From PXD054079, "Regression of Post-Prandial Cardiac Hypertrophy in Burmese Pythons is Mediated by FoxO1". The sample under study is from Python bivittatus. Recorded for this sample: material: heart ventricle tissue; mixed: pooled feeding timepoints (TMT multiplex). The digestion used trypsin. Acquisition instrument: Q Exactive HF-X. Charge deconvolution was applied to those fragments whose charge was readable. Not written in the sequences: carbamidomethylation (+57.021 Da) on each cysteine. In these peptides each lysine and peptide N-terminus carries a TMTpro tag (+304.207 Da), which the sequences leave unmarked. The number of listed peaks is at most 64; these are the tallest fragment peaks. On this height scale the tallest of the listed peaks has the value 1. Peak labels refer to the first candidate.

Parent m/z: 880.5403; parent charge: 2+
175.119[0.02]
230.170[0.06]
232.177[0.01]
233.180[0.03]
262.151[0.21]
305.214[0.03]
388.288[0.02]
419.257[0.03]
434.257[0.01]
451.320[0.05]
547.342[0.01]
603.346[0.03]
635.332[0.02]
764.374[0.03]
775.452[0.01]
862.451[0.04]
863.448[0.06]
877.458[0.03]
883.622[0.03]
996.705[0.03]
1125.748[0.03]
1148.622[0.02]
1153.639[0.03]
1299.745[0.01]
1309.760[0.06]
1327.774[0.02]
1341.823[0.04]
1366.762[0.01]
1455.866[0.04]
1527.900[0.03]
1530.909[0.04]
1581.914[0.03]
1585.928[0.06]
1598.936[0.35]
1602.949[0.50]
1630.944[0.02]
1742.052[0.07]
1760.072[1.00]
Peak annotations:
1760.072	precursor
1309.760	b6
451.320	y1
1341.823	y6
996.705	y3
419.257	b1
883.622	y2
1125.748	y4
764.374	b4
305.214	intact tag
877.458	b5
635.332	b3
Best match: NSEELKK
Confidence: good, 90%
PTMs: only the fixed ones
Precursor error: -0.0 ppm
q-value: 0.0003
Measured neutral mass: 1759.066 Da